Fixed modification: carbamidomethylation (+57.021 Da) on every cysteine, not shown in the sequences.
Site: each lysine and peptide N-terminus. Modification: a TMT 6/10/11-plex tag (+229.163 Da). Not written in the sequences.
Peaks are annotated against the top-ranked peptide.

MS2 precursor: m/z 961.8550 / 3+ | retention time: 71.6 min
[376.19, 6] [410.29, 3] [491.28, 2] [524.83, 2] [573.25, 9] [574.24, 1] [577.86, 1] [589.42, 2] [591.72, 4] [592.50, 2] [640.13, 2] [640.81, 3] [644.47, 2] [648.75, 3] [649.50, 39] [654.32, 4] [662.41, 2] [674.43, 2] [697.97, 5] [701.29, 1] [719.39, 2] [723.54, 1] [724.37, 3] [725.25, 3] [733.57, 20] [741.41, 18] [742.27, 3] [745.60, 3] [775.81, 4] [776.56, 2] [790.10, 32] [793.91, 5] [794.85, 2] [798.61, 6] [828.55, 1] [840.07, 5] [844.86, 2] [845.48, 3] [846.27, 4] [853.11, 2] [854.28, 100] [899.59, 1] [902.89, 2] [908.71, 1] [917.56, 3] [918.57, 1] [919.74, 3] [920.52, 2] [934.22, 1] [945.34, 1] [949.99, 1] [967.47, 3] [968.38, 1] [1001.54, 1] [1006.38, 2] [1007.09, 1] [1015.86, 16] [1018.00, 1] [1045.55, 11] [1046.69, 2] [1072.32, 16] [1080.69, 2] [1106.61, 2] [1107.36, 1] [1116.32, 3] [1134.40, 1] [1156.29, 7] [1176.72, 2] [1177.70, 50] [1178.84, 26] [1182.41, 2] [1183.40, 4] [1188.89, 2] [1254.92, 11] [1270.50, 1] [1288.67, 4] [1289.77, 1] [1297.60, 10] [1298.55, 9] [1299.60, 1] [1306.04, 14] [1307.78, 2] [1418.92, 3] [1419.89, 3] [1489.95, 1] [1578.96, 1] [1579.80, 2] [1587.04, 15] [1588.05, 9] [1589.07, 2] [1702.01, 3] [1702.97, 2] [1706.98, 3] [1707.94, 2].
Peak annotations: 376.19 is y1 +K | 654.32 is y3 +YD | 741.41 is y4 +S | 967.47 is y6 +LI | 1177.70 is y8 +PL | 1306.04 is y9 +Q | 1418.92 is y10 +L | 1587.04 is y12 +PA | 793.91 is y12(2+) | 1702.01 is y13 +D | 1156.29 is y19(2+) | 573.25 is b3 +DID | 846.27 is b6 +TAT | 917.56 is b7 +A | 1045.55 is b8 +Q | 591.72 is b9(2+) +H | 1297.60 is b10 +D | 649.50 is b10(2+) | 697.97 is b11(2+) +P | 733.57 is b12(2+) +A | 790.10 is b13(2+) +L | 1706.98 is b14 +Q | 1015.86 is b17(2+) +PLL | 1072.32 is b18(2+) +I | 1254.92 is b21(2+) +SYD | 1288.67 is y9-NH3 | 1106.61 is b19-H2O(2+) | 854.28 is y5 or b14(2+) | 574.24 is b3 13C | 742.27 is y4 13C | 918.57 is b7 13C | 968.38 is y6 13C | 1046.69 is b8 13C | 1178.84 is y8 13C | 1289.77 is y9-NH3 13C | 1298.55 is b10 13C | 1419.89 is y10 13C | 1588.05 is y12 13C | 1702.97 is y13 13C | 1707.94 is b14 13C
Best candidate: DIDTATAQHDPALQPLLISYDK
Est. probability: 0.99
Lower-ranked matches: none found
Elemental formula: C123[13C]8H209N29[15N]2O41; Explained intensity: 81%; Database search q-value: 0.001; Precursor neutral mass: 2882.543 Da

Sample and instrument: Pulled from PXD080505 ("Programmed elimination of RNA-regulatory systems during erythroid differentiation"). The study covers Homo sapiens and Mus musculus. The proteins underwent trypsin digestion. Peptide fragmentation: CID. MS2 resolution: low (0.5 m/z tolerance).